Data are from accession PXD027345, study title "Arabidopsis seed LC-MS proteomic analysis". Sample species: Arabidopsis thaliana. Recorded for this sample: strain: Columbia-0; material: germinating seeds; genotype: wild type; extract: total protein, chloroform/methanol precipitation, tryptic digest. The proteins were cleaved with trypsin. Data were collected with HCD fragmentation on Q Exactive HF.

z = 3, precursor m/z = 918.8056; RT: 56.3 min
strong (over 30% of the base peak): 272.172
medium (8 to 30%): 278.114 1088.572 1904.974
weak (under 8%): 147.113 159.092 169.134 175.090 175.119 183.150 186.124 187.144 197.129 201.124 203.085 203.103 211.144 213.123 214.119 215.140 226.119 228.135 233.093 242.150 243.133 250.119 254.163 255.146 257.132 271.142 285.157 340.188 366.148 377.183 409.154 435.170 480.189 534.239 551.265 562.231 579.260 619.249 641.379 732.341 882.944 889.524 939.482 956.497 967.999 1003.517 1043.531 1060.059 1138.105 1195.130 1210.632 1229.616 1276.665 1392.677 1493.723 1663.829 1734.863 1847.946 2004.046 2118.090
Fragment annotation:
  159.092 immonium W
  175.090 a2+
  175.119 y1+
  186.124 internal-NV-CO
  187.144 internal-LT-CO
  197.129 internal-LT-H2O
  203.085 b2+
  214.119 internal-NV
  215.140 internal-LT
  228.135 internal-NI
  242.150 internal-GLA
  250.119 internal-YN-CO
  254.163 y2-H2O+
  255.146 y2-NH3+
  271.142 internal-NVG
  272.172 y2+
  278.114 internal-YN
  366.148 b3+
  377.183 internal-YNV
  409.154 internal-MYN
  480.189 b4+
  534.239 internal-YWSP
  551.265 a5+
  562.231 b5-NH3+
  579.260 b5+
  619.249 b6-NH3+
  732.341 b7-NH3+
  882.944 y14++
  939.482 y15++
  967.999 y16++
  1003.517 y17++
  1060.059 y18++
  1088.572 y19++
  1138.105 y20++
  1195.130 y21++
  1210.632 y10-NH3+
  1276.665 y22++
  1663.829 y13+
Putative peptide: AMYNVGLAGLTYWSPNVNIFRDPR
Conf.: 99%
Mods: none
Elemental formula: C126H188N34O34S
Theoretical neutral mass: 2753.3748 Da
Share of listed intensity explained: 80%
Bond coverage: 12 of 23
Neutral mass: 2753.395 Da
Residues whose order the peaks leave open: A1-M2, Y12-D22